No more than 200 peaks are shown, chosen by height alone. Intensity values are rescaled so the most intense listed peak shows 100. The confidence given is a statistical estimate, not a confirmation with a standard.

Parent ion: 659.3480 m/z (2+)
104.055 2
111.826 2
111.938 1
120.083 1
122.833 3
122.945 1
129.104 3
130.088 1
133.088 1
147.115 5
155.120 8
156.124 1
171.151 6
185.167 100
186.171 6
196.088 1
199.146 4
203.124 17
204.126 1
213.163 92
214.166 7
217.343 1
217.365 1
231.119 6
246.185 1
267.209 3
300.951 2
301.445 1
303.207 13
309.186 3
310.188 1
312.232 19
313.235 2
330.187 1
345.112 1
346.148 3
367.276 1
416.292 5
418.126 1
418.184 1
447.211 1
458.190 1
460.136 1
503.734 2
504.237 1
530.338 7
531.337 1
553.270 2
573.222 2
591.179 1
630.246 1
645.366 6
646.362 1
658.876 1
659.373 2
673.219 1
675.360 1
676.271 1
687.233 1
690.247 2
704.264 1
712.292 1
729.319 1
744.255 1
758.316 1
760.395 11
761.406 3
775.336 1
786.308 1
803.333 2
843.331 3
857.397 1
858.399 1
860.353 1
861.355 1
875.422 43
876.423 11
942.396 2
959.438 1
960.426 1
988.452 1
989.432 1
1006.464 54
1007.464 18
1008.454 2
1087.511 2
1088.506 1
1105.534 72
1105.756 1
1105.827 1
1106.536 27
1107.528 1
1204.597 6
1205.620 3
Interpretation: IVVMDDDNIGVK, almost certain
Elemental formula: C56H96N14O20S
Calculated monoisotopic mass: 1316.6646 Da
Precursor mass error: +12.8 ppm
Explained intensity: 88%
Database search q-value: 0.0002
Protein match: Glycosyltransferase (CKN69_00195, A0A7Z8G679)
Residues: 60-71
Organism: Carnobacterium divergens
Measured neutral mass: 1316.681 Da
Order not shown by the fragments: none
Assigned peaks:
mz,ion
147.115,y1
246.185,y2
303.207,y3
416.292,y4
530.338,y5
645.366,y6
760.395,y7
875.422,y8
1006.464,y9
503.734,y9^2
1105.534,y10
553.270,y10^2
1204.597,y11
213.163,b2
312.232,b3
129.104,y1-H2O
130.088,y1-NH3
858.399,y8-NH3
988.452,y9-H2O
989.432,y9-NH3
185.167,a2
171.151,int VV-CO
199.146,int VV
203.124,int VM-CO
231.119,int VM
330.187,int VVM
346.148,int VMD
460.136,int DDDN
104.055,imm. M
186.171,a2 13C
204.126,int VM-CO 13C
214.166,b2 13C
313.235,b3 13C
504.237,y9^2 13C
531.337,y5 13C
761.406,y7 13C
876.423,y8 13C
1007.464,y9 13C
1106.536,y10 13C

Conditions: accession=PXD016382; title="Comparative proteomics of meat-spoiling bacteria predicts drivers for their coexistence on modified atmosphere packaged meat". Sample details: material: bacterial cells; medium: meat simulation medium; time: exponential growth phase. The proteins were cleaved with trypsin. Peptides were fragmented with HCD and the spectra were recorded on Q Exactive HF-X.